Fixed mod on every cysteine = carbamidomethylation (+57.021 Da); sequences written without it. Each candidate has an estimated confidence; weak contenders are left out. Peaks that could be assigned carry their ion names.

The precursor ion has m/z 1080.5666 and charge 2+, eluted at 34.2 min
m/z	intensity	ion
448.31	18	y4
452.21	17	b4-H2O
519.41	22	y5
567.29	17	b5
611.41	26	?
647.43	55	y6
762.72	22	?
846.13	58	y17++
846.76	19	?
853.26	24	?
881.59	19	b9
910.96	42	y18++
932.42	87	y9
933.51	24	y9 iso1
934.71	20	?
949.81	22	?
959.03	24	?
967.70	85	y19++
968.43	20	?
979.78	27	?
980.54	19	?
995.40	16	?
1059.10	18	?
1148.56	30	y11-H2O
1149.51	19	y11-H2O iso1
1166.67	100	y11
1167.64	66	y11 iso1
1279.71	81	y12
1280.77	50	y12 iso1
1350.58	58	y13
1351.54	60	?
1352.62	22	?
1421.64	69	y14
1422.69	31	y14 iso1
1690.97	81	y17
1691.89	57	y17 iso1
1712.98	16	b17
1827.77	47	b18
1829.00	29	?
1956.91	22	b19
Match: IINEPTAAAIAYGLDKADEGK [very strong, 99%]
Mods: none
Matched intensity: 76%
Backbone bonds with an ion: 14 of 20
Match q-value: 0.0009
Order taken from the database: T6-A7, A11-Y12, G13-D15, G20-K21

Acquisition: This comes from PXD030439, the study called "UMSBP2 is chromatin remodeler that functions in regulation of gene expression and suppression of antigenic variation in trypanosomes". The specimen is from Trypanosoma brucei. Sample conditions: material: cell lysate; treatment: affinity pull-down with TbUMSBP2 bait; extract: high-salt eluate, SDS-PAGE gel band, tryptic digest. The proteins were cleaved with trypsin. MS/MS on LTQ Orbitrap, fragmentation by CID. Fragments were measured at unit resolution, so match them within 0.5 m/z.